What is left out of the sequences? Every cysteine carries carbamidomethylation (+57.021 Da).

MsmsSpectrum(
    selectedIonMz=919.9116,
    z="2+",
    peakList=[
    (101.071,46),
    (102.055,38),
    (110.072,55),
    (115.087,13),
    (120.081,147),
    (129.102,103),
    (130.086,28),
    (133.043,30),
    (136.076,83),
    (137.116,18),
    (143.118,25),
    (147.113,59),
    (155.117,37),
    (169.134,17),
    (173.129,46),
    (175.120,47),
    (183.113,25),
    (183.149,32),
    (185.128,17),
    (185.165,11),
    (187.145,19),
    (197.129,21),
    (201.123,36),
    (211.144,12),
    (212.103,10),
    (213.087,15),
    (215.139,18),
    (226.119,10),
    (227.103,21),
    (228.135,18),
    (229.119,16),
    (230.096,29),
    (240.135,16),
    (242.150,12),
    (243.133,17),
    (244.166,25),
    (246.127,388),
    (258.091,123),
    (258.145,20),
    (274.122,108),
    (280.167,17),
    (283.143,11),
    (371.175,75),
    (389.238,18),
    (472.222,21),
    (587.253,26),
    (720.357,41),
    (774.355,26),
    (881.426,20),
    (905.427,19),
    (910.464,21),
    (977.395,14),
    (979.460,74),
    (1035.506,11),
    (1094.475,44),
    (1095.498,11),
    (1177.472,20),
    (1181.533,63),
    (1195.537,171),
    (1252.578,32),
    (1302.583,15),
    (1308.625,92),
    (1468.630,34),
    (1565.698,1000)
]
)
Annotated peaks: imm E (102.055); y1-H2O (129.102); y1-NH3 (130.086); a1 (133.043); y1 (147.113); int. IP-CO (183.149); int. IT-CO (187.145); int. IT-H2O (197.129); int. IP (211.144); int. IT (215.139); int. PC-CO (230.096); int. EI (243.133); a2 (246.127); int. PC (258.091); y2-H2O (258.145); b2 (274.122); b3 (371.175); y3 (389.238); int. PCIT (472.222); int. PCITD (587.253); y6 (720.357); y13-H2O(2+) (774.355); y8 (979.460); y9 (1094.475); y10 (1195.537); y11 (1308.625); y12 (1468.630); y13 (1565.698)
Matches:
#1 CIPCITDCVMAEIEK - near certain
PTMs: only the fixed ones; Precursor error: +0.2 ppm; Share of listed intensity explained: 72%; Backbone bonds with an ion: 9 of 14; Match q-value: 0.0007; Source protein: rRNA-processing protein FCF1 homolog (FCF1, A0A1L1RUD3); Residues: 98-112; Taxon: Gallus gallus

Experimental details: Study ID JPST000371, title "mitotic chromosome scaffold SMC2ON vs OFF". This sample is of Gallus gallus origin. Recorded for this sample: material: mitotic chromosome scaffold; silac mix: SMC2 on versus SMC2 off. enzyme=trypsin. Analysis was carried out on LTQ Orbitrap Velos.